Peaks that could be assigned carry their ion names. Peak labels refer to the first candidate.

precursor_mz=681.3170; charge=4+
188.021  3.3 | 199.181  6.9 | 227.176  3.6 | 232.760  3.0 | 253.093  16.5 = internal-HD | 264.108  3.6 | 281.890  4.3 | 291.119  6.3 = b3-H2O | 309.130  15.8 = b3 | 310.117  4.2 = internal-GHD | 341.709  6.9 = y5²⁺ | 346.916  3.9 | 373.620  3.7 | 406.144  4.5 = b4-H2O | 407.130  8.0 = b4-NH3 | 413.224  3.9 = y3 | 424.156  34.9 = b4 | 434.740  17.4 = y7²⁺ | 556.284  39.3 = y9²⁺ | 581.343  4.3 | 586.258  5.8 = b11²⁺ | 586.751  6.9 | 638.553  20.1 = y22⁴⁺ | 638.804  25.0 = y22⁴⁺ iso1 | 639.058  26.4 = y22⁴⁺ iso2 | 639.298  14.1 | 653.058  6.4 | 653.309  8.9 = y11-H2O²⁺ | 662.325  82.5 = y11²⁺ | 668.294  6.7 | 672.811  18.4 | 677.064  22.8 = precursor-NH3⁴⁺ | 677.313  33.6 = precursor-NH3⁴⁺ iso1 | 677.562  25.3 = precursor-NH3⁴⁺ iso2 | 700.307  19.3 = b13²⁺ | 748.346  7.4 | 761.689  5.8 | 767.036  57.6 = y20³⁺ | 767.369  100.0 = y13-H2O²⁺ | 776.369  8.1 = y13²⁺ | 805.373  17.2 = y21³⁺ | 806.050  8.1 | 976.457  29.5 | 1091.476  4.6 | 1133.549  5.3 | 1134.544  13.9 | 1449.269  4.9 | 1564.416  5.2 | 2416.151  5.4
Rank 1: NGHDPGRGHQDLDPDNEGELRHTR (fairly confident)
Matched intensity: 77%
Bond coverage: 9 of 23
From protein: Zinc transporter ZIP10 (SLC39A10, Q9ULF5)
Precursor neutral mass: 2721.239 Da
Order not fixed by the main ion series: N1-G2, P5-D11, L12-D13, P14-D15, N16-E17, G18-E19, L20-R21, H22-R24

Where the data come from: The sample originates from Homo sapiens. Proteolysis was carried out with trypsin. MS/MS fragmentation: HCD.